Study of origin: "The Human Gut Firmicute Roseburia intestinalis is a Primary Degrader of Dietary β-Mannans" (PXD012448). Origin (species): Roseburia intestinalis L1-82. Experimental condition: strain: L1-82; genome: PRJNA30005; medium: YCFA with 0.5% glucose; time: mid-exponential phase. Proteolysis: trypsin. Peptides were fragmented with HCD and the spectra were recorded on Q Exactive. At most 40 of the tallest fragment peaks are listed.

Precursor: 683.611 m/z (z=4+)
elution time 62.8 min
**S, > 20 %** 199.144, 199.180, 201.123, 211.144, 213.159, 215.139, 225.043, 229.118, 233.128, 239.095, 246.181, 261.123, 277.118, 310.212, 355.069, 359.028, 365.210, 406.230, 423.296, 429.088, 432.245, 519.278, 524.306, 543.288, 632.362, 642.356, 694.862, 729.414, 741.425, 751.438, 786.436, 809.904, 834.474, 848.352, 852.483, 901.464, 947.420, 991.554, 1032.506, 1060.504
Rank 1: EGRDFNEVIKEITSIVDGPISGEVK [good, 90%]
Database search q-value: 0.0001 | Protein's organism: Roseburia intestinalis | Residues the ladder does not order: E1-E7, K10-S14, I15-V16, G22-E23, V24-K25
Fragment ions: 246.18 [y2]; 365.21 [y7++]; 432.25 [y4]; 519.28 [y5]; 632.36 [y6]; 729.41 [y7]; 786.44 [y8]; 809.90 [b14++]; 848.35 [b7]; 901.46 [y9]; 947.42 [b8]; 1032.51 [a9]; 1060.50 [b9]